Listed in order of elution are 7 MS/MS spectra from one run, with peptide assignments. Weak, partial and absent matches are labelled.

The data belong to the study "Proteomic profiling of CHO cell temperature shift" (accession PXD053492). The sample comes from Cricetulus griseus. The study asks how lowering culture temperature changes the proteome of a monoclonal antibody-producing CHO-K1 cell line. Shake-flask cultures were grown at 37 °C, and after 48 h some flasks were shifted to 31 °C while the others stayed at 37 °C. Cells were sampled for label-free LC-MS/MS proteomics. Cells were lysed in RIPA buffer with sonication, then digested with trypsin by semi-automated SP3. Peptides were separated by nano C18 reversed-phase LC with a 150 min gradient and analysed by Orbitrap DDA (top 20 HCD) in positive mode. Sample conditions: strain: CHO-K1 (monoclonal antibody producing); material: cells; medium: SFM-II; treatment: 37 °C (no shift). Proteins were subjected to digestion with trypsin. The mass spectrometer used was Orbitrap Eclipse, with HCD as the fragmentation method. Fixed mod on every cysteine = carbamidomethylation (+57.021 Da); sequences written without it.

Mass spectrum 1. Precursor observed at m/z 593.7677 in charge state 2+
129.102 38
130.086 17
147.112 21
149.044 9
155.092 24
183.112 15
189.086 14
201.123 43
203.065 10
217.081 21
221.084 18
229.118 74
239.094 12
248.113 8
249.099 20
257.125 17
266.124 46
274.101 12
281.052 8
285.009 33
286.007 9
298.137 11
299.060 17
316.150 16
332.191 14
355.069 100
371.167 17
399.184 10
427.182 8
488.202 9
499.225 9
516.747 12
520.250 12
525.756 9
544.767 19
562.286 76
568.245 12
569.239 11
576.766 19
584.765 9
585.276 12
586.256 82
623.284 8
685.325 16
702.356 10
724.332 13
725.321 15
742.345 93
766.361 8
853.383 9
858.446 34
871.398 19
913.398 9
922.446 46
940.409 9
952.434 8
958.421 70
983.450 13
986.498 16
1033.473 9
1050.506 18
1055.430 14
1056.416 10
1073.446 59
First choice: IDSEGVSQNHT, confident, 99%
Formula: C47H75N15O21; Precursor error: -4.5 ppm; Precursor neutral mass: 1185.521 Da
Fragment annotation: 257.125 y2, 371.167 y3, 499.225 y4, 586.256 y5, 685.325 y6, 742.345 y7, 958.421 y9, 1073.446 y10, 229.118 b2, 316.150 b3, 568.245 y5-18, 724.332 y7-18, 725.321 y7-17, 853.383 y8-18, 940.409 y9-18, 1055.430 y10-18, 1056.416 y10-17, 298.137 b3-18, 427.182 b4-18, 201.123 a2, 584.765 precursor-18^2+, 189.086 internal-SE-28, 203.065 internal-DS, 217.081 internal-SE, 274.101 internal-SEG

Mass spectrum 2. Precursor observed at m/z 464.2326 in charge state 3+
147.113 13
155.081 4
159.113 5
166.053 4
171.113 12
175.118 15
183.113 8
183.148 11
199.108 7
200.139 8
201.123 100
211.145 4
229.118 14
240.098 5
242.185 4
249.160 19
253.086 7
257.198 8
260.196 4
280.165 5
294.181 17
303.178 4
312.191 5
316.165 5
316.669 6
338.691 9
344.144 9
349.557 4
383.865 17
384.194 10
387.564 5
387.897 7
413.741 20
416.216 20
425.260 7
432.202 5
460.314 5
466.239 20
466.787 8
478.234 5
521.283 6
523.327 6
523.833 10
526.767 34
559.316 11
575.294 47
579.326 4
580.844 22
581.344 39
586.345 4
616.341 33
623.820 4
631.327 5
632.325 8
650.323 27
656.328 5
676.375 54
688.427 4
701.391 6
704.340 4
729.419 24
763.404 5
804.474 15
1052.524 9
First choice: SGPPPADLCHALR, fairly confident, 90%
Formula: C59H95N19O18S; Precursor error: -4.6 ppm; Precursor neutral mass: 1389.676 Da
Fragment annotation: 175.118 y1, 656.328 y5, 1052.524 y9, 526.767 y9^2+, 575.294 y10^2+, 383.865 y10^3+, 623.820 y11^2+, 416.216 y11^3+

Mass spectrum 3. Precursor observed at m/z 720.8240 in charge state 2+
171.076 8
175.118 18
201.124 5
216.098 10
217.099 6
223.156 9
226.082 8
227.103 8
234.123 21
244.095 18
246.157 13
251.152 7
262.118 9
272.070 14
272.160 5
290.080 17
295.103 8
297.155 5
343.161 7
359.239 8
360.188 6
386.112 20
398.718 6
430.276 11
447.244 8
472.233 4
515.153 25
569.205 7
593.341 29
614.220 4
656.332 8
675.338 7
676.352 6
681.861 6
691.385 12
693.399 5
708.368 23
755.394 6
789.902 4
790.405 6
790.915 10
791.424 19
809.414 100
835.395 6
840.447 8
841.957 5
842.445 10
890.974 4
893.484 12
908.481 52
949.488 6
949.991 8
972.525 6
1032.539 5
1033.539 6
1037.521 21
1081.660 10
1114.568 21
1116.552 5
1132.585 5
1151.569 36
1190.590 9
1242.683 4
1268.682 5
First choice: ECNEVTDYAIAR, confident, 99%
Formula: C59H93N17O23S; Precursor error: -1.1 ppm; Precursor neutral mass: 1439.633 Da
Fragment annotation: 175.118 y1, 246.157 y2, 359.239 y3, 430.276 y4, 593.341 y5, 708.368 y6, 809.414 y7, 908.481 y8, 1037.521 y9, 1151.569 y10, 290.080 b2, 272.070 b2-18, 386.112 b3-18, 515.153 b4-18, 614.220 b5-18, 201.124 internal-VT, 343.161 internal-NEV

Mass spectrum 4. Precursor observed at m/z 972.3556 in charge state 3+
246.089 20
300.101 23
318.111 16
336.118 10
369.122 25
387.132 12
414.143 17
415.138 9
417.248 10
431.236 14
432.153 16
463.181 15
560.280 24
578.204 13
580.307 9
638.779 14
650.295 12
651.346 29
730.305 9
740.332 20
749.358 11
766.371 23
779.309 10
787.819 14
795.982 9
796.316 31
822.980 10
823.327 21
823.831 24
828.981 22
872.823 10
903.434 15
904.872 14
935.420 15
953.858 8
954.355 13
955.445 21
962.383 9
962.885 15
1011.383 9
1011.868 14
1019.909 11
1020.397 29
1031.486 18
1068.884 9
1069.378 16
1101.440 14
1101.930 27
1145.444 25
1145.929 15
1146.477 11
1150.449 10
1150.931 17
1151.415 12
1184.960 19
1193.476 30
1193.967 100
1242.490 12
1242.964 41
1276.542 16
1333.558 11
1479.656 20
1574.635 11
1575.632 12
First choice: EGMNPSYDDYADS(ph)DEDQHDAYLER, fairly confident, 95%
Formula: C117H164N31O53PS; Precursor error: -3.4 ppm; Precursor neutral mass: 2914.045 Da
Fragment annotation: 417.248 y3, 580.307 y4, 651.346 y5, 766.371 y6, 903.434 y7, 1031.486 y8, 953.858 y15^2+, 1068.884 y17^2+, 318.111 b3, 432.153 b4, 779.309 b7, 730.305 y12-98^2+, 1574.635 y13-98, 787.819 y13-98^2+, 904.872 y15-98^2+, 962.383 y16-98^2+, 1193.476 y20-98^2+, 300.101 b3-18, 414.143 b4-18, 463.181 internal-PSYD, 578.204 internal-PSYDD, 954.355 y15^2+ iso1, 962.885 y16-98^2+ iso1, 1069.378 y17^2+ iso1, 1575.632 y13-98 iso1

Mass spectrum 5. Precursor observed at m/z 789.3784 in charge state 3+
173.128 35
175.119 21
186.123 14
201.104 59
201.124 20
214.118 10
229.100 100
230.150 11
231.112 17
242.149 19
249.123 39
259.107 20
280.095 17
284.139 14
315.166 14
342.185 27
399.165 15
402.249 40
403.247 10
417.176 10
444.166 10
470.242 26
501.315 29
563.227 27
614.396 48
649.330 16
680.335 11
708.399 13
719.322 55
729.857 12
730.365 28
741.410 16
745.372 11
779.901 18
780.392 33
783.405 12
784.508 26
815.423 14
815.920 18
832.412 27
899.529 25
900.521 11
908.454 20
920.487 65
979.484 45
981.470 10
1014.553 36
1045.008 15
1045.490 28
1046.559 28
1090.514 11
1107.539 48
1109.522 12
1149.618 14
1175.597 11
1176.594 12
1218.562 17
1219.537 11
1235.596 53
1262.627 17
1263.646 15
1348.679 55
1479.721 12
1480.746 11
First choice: EFGTDWAVYM(ox)TKPDGTYVIR with an M+1 precursor, fairly confident, 90%
Formula: C108H157N25O33S; Precursor neutral mass: 2365.113 Da (M+1 peak)
Fragment annotation: 175.119 y1, 708.399 y6, 920.487 y8, 1149.618 y10, 730.365 y12^2+, 779.901 y13^2+, 815.423 y14^2+, 908.454 y15^2+, 1045.008 y18^2+, 1109.522 y19-18^2+, 259.107 b2-18, 417.176 b4-18, 249.123 a2, 815.920 y14^2+ iso1

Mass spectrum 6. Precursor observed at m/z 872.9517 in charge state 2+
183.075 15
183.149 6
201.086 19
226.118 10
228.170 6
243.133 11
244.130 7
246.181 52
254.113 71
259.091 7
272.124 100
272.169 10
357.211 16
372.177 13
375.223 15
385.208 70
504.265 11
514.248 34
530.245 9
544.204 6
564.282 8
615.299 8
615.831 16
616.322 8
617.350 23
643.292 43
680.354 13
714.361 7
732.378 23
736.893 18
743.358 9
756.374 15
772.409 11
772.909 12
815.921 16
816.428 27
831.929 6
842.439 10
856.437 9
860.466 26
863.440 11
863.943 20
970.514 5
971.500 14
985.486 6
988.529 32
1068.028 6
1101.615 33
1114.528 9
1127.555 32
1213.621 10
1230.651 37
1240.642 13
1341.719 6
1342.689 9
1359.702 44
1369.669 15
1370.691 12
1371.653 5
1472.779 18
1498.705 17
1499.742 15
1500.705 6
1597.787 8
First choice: (carb)-ASALEELQKDLEEVK, fairly confident, 85%
Formula: C74H125N19O29; Precursor error: -0.1 ppm; Precursor neutral mass: 1743.889 Da
Fragment annotation: 246.181 y2, 375.223 y3, 504.265 y4, 617.350 y5, 732.378 y6, 860.466 y7, 988.529 y8, 1101.615 y9, 1230.651 y10, 615.831 y10^2+, 1359.702 y11, 680.354 y11^2+, 1472.779 y12, 736.893 y12^2+, 772.409 y13^2+, 815.921 y14^2+, 1370.691 b12, 228.170 y2-18, 357.211 y3-18, 714.361 y6-18, 970.514 y8-18, 971.500 y8-17, 1213.621 y10-17, 1342.689 y11-17, 863.943 precursor-18^2+, 243.133 internal-LE, 244.130 internal-KD, 259.091 internal-EE, 372.177 internal-LEE, 772.909 y13^2+ iso1, 816.428 y14^2+ iso1

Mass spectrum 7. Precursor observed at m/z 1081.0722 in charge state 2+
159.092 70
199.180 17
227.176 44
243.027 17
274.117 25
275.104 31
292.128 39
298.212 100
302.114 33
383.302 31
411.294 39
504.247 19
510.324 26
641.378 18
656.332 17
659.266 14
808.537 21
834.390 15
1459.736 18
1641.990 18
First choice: ILAIPVSLLMGEQFQIDWS with an M+1 precursor, tentative, 60%
Precursor neutral mass: 2160.130 Da (M+1 peak)
Fragment annotation: 292.128 y2, 227.176 b2, 298.212 b3, 411.294 b4, 274.117 y2-18, 199.180 a2, 383.302 a4, 302.114 internal-DW, 504.247 internal-FQID, 159.092 imm(W)